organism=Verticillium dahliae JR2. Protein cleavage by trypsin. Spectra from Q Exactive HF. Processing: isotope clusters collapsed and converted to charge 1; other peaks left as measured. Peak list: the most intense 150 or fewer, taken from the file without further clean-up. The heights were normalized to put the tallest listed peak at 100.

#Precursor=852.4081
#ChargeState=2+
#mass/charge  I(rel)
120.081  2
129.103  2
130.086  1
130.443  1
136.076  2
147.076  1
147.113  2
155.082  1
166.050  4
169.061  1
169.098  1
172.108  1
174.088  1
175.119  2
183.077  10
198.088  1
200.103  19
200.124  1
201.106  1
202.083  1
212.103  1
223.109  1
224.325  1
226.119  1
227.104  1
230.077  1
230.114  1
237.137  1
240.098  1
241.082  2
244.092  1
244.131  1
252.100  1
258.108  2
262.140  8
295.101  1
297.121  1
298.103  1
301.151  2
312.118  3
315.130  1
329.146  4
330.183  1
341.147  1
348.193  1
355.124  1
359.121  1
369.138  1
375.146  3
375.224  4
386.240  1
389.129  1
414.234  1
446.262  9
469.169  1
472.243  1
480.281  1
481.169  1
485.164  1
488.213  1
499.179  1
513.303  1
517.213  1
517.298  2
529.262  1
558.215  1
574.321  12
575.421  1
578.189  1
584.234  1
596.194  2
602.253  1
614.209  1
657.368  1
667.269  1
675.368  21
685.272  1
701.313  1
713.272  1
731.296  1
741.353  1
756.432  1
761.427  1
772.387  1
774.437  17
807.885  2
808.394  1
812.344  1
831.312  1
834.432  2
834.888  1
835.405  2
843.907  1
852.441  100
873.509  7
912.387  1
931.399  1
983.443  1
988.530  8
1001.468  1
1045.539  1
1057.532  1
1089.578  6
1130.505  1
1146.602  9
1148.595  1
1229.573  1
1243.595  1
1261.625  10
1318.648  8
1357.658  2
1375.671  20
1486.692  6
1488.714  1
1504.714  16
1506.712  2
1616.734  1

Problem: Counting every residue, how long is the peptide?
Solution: Its length is 18 residues.

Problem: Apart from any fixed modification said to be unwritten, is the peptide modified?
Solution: Yes. Mods: deamidation on N6.

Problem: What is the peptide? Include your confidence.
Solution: AQEGGN[+0.9840]GTDVVTGAAIDK
Chance of being right: 99%

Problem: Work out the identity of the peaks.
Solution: y_1-H2O 129.103 | y_1-NH3 130.086 | y_1 147.113 | a_2 172.108 | b_2-NH3 183.077 | b_2 200.103 | b_2 M+1 201.106 | int. TGA-H2O 212.103 | int. GGN[+0.9840] 230.077 | int. TGA 230.114 | int. QE-H2O 240.098 | int. EGG 244.092 | y_2-H2O 244.131 | int. QE 258.108 | y_2 262.140 | int. QEG-H2O 297.121 | a_3 301.151 | b_3-NH3 312.118 | int. QEG 315.130 | b_3 329.146 | int. EGGN[+0.9840] 359.121 | b_4-NH3 369.138 | y_3 375.224 | int. N[+0.9840]GTD 389.129 | y_4 446.262 | y_5 517.298 | b_6 558.215 | y_6 574.321 | y_7 675.368 | y_8-H2O 756.432 | y_8 774.437 | y_17-H2O(2+) 807.885 | y_17-H2O(2+) M+1 808.394 | b_9 831.312 | y_9 873.509 | y_10 988.530 | y_11 1089.578 | b_12 1130.505 | y_12 1146.602 | y_13 1261.625 | y_14 1318.648 | y_15-H2O 1357.658 | y_15 1375.671 | y_16-H2O 1486.692 | y_16 1504.714

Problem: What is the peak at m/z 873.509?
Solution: The signal at m/z 873.509 is annotated y_9: the last 9 residues (VVTGAAIDK), charge 1+.

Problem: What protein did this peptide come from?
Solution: leucine--tRNA ligase (VDGE_07663, A0A444S4N3), residues 1138 to 1155; number of other genes with the same peptide: 1.